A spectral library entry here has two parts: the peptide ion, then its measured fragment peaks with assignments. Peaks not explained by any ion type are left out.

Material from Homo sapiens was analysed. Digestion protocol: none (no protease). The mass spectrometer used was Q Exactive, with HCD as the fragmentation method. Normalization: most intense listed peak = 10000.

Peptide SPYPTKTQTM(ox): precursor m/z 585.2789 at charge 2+
136.075[8330] imm Y
157.097[4036] a2
166.053[1355] y1
185.092[5542] b2
199.108[157] PT internal
203.102[136] y2-CH4SO
230.113[123] TQ internal
230.150[127] TK internal
233.128[1537] PY-CO internal
249.090[136] y2-H2O
261.123[1039] PY internal
267.101[1091] y2
327.202[604] PTK internal
330.144[569] b3-H2O
348.155[1945] b3
377.148[123] y3-H2O
379.706[249] y7-CH4SO(2+)
395.158[189] y3
402.701[212] y7-H2O(2+)
403.192[184] y7-NH3(2+)
411.704[2947] y7(2+)
428.250[383] PTKT internal
452.231[115] b8(2+)
461.235[122] y8-CH4SO(2+)
478.197[152] y4-H2O
484.230[190] y8-H2O(2+)
484.725[112] y8-NH3(2+)
490.265[217] YPTK internal
493.236[791] y8(2+)
496.207[436] y4
541.762[311] y9(2+)
556.308[665] PTKTQ internal
560.304[163] y5-CH4SO
576.272[252] precursor-H2O(2+)
624.301[601] y5
657.356[726] PTKTQT internal
674.348[113] b6
707.338[196] y6-H2O
725.348[1228] y6
758.403[1375] y7-CH4SO
804.390[1078] y7-H2O
805.381[493] y7-NH3
822.401[10000] y7
903.455[311] b8
921.466[520] y8-CH4SO
967.454[266] y8-H2O
985.464[2032] y8
1004.502[238] b9
Conf.: high

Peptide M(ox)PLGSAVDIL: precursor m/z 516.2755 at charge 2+
132.102[7876] y1
181.097[329] b2-CH4SO
187.108[403] VD-CO internal
201.123[3662] DI-CO internal
215.102[952] VD internal
229.118[754] DI internal
245.095[992] b2
245.186[1108] y2
286.140[463] AVD internal
294.181[343] b3-CH4SO
340.170[549] b3-H2O
358.179[1814] b3
415.201[808] b4
426.234[349] PLGSA internal
502.231[827] b5
509.268[545] b6-CH4SO
545.273[320] a6
555.256[908] b6-H2O
573.268[3259] b6
608.343[545] b7-CH4SO
654.330[338] b7-H2O
672.338[2117] b7
723.366[4363] b8-CH4SO
769.353[1188] b8-H2O
787.364[10000] b8
836.447[334] b9-CH4SO
900.449[413] b9
Conf.: high

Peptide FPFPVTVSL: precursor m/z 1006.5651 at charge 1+
120.081[10000] imm F
201.124[1439] y2-H2O
217.134[1327] a2
219.135[488] y2
245.129[2246] b2
280.166[1216] PVT-H2O internal
298.177[1593] PVT internal
344.198[512] FPV internal
392.198[1036] b3
397.245[1102] PVTV internal
441.251[1061] PFPV internal
484.276[620] PVTVS internal
489.251[602] b4
560.325[901] a5
588.320[1184] b5
615.373[2397] y6
671.356[941] b6-H2O
689.367[502] b6
760.443[577] a7
770.426[640] b7-H2O
788.437[802] b7
Conf.: high

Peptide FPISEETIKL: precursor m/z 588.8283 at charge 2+
132.101[623] y1
183.149[3585] PI-CO internal
211.144[1828] PI internal
217.133[4077] a2
242.185[706] y2-H2O
243.170[476] y2-NH3
245.128[4077] b2
260.196[4281] y2
298.175[428] PIS internal
346.124[287] SEE internal
358.212[875] b3
373.280[525] y3
427.219[439] PISE internal
445.242[403] b4
447.171[715] SEET internal
474.327[577] y4
506.289[1081] y9-H2O(2+)
506.784[226] y9-NH3(2+)
515.294[10000] y9(2+)
556.260[877] PISEE internal
574.284[365] b5
579.824[419] precursor-H2O(2+)
580.318[278] precursor-NH3(2+)
603.371[750] y5
657.308[1249] PISEET internal
703.328[672] b6
732.413[735] y6
776.381[202] a7
786.366[1442] b7-H2O
801.438[634] y7-H2O
804.376[939] b7
819.444[8849] y7
889.459[402] a8
899.450[994] b8-H2O
914.517[389] y8-H2O
917.461[652] b8
932.528[5685] y8
1029.580[2142] y9
Conf.: high

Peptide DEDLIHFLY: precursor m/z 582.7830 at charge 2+
136.075[4282] imm Y
182.081[5728] y1
201.124[430] DL-CO internal
217.082[10000] a2
229.119[406] DL internal
233.164[784] FL-CO internal
245.076[4622] b2
251.150[1320] IH internal
257.139[669] HF-CO internal
261.160[681] FL internal
285.134[2336] HF internal
295.166[492] y2
342.094[447] b3-H2O
360.103[4038] b3
362.169[393] b6(2+)
364.234[977] LIH internal
398.218[2947] IHF internal
445.194[357] a4
473.187[1176] b4
479.260[2617] DLIH internal
511.302[975] LIHF internal
579.292[2208] y4
586.270[577] b5
692.376[680] y5
723.330[2727] b6
842.404[605] a7
870.398[2800] b7
920.485[1460] y7
983.478[953] b8
Conf.: high